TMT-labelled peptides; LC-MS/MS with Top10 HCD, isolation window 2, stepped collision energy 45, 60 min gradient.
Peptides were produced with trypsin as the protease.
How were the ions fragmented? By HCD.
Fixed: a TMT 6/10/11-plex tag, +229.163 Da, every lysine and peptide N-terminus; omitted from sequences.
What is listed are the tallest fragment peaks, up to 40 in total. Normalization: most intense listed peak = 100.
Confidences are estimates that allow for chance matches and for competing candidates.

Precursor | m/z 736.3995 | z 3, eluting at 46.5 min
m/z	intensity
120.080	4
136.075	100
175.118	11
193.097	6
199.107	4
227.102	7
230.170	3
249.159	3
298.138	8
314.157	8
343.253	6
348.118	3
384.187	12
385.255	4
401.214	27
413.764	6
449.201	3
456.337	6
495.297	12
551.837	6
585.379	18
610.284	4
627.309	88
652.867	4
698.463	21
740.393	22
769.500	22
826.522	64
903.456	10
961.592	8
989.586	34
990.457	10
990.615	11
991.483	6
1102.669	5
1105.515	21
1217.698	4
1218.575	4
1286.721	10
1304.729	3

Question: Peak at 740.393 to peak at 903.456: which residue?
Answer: The two peaks differ by 163.063; this matches tyrosine (Y), residue mass 163.063.

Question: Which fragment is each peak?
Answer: y1 +R at 175.118, y3 +PE at 401.214, y5 +PE at 627.309, y5++ at 314.157, y6 +I at 740.393, y7 +Y at 903.456, y9 +DS at 1105.515, b1 +I at 343.253, b2 +I at 456.337, b3 +E at 585.379, b4 +L at 698.463, b5 +A at 769.500, b6 +G at 826.522, b7 +Y at 989.586, b8 +L at 1102.669, b9 +D at 1217.698, b10 +S at 1304.729, y3-NH3 at 384.187, y5-NH3 at 610.284, b10-H2O at 1286.721, a7 at 961.592, internal PE-CO at 199.107, internal PE at 227.102, internal GYLD at 449.201, Y immonium at 136.075, tag ion at 230.170

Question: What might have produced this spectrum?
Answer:
  IIELAGYLDSYIPEPER (confident, 99%)

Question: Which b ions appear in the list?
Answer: b1, b2, b3, b4, b5, b6, b7, b8, b9 and b10.

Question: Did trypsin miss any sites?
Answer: It has none.

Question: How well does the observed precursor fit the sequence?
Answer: Using the theoretical m/z of 736.3981, one obtains an error of +1.9 ppm.